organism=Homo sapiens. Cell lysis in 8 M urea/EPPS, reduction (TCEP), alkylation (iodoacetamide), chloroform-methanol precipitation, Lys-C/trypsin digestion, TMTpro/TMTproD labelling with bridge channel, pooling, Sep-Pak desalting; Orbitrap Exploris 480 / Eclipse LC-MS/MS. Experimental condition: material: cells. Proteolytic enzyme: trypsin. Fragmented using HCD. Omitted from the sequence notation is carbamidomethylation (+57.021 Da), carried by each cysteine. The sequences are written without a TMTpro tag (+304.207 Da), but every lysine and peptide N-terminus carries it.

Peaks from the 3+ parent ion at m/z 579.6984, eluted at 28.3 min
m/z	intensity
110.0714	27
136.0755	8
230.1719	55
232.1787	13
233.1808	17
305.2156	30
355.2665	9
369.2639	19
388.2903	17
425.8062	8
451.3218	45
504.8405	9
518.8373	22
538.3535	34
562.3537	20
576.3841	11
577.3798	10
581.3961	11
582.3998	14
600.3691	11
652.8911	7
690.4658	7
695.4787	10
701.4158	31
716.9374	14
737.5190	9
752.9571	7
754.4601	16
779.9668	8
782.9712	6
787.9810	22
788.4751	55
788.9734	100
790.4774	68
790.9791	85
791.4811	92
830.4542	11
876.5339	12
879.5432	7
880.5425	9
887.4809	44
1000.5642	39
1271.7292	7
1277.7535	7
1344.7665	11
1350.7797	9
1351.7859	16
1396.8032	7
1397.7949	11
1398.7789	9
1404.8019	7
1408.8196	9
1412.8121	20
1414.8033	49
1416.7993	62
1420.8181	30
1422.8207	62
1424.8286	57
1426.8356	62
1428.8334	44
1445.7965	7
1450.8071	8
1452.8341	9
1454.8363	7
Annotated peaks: immonium Y 136.0755, intact tag 305.2156, b1++ 369.2639, b2++ 425.8062, y1+ 451.3218, b4++ 518.8373, y2+ 538.3535, b5++ 600.3691, y3+ 701.4158, b1+ 737.5190, y4+ 830.4542, y5+ 887.4809, y6+ 1000.5642
Suggested sequence: KLGEYSK
Confidence: 99%
Modifications: only the fixed ones; Bonds covered: 6 of 6; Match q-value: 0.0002; Protein: Dual E2 ubiquitin-conjugating enzyme/E3 ubiquitin-protein ligase BIRC6 (BIRC6, Q9NR09); Species: Homo sapiens; Neutral mass: 1736.073 Da